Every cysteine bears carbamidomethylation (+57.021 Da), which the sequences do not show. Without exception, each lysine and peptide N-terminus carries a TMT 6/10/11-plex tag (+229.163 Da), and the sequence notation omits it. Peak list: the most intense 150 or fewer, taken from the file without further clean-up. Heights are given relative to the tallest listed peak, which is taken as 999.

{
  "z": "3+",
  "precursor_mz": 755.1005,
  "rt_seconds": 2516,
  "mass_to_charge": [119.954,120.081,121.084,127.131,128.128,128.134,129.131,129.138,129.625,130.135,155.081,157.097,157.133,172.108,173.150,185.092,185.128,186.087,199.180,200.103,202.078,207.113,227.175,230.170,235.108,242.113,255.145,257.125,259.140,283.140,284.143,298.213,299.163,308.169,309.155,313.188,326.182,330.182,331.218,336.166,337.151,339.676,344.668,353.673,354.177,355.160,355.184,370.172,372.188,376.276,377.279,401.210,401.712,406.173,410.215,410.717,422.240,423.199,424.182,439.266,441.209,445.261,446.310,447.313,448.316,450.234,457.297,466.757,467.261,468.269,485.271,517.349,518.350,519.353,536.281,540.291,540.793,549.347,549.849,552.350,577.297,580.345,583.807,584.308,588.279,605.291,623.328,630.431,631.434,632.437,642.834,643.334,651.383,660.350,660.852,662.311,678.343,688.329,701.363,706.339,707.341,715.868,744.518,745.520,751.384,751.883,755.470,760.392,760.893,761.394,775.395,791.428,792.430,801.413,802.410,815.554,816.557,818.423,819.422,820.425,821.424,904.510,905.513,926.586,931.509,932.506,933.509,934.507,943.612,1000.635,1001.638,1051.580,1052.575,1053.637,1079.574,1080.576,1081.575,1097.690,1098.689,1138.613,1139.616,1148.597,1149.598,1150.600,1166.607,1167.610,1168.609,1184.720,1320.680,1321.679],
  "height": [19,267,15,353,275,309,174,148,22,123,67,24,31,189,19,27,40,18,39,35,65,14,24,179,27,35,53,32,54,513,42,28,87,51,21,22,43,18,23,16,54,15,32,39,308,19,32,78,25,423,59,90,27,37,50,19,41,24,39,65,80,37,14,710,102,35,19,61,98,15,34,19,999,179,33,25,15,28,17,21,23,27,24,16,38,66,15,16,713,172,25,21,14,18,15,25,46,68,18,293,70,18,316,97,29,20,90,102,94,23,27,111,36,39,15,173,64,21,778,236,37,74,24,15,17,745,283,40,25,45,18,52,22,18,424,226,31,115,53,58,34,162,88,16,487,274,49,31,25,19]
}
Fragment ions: 376.28 -> y1, 447.31 -> y2, 518.35 -> y3, 631.43 -> y4, 744.52 -> y5, 815.55 -> y6, 943.61 -> y7, 1000.64 -> y8, 1097.69 -> y9, 549.35 -> y9(2+), 1184.72 -> y10, 331.22 -> b1, 445.26 -> b2, 605.29 -> b3, 706.34 -> b4, 819.42 -> b5, 932.51 -> b6, 1079.57 -> b7, 1166.61 -> b8, 1320.68 -> b10, 926.59 -> y7-NH3, 688.33 -> b4-H2O, 801.41 -> b5-H2O, 1148.60 -> b8-H2O, 577.30 -> a3, 678.34 -> a4, 791.43 -> a5, 904.51 -> a6, 1051.58 -> a7, 1138.61 -> a8, 155.08 -> int(PG), 157.10 -> int(SP-CO), 157.13 -> int(AL-CO), 172.11 -> int(QA-CO), 185.09 -> int(SP), 185.13 -> int(AL), 186.09 -> int(GQ), 199.18 -> int(LI-CO), 200.10 -> int(QA), 207.11 -> int(FS-CO), 227.18 -> int(LI), 235.11 -> int(FS), 242.11 -> int(SPG), 257.13 -> int(GQA), 283.14 -> int(PGQ), 298.21 -> int(ALL), 313.19 -> int(QAL), 354.18 -> int(PGQA), 370.17 -> int(SPGQ), 467.26 -> int(PGQAL), 580.35 -> int(PGQALL), 120.08 -> immonium F, 230.17 -> cleaved tag, 127.13 -> reporter ion, 128.13 -> reporter ion, 128.13 -> reporter ion, 129.13 -> reporter ion, 129.14 -> reporter ion, 130.14 -> reporter ion, 121.08 -> immonium F M+1, 284.14 -> int(PGQ) M+1, 355.18 -> int(PGQA) M+1, 377.28 -> y1 M+1, 448.32 -> y2 M+1, 519.35 -> y3 M+1, 549.85 -> y9(2+) M+1, 632.44 -> y4 M+1, 707.34 -> b4 M+1, 745.52 -> y5 M+1, 792.43 -> a5 M+1, 802.41 -> b5-H2O M+1, 816.56 -> y6 M+1, 820.43 -> b5 M+1, 821.42 -> b5 M+2, 905.51 -> a6 M+1, 933.51 -> b6 M+1, 934.51 -> b6 M+2, 1001.64 -> y8 M+1, 1052.58 -> a7 M+1, 1080.58 -> b7 M+1, 1081.58 -> b7 M+2, 1098.69 -> y9 M+1, 1139.62 -> a8 M+1, 1149.60 -> b8-H2O M+1, 1150.60 -> b8-H2O M+2, 1167.61 -> b8 M+1, 1168.61 -> b8 M+2, 1321.68 -> b10 M+1
Top candidate: TNCTLIFSPGQALLAAK, 99%
Modified residues: only the fixed ones
Formula: C96[13C]8H173N23[15N]2O28S
Precursor neutral mass: 2262.280 Da
Order not fixed by the main ion series: none

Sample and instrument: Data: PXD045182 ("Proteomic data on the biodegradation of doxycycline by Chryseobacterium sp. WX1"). Species: Chryseobacterium sp. P567. enzyme=trypsin. Precursors were fragmented using HCD; instrument: Orbitrap Exploris 480.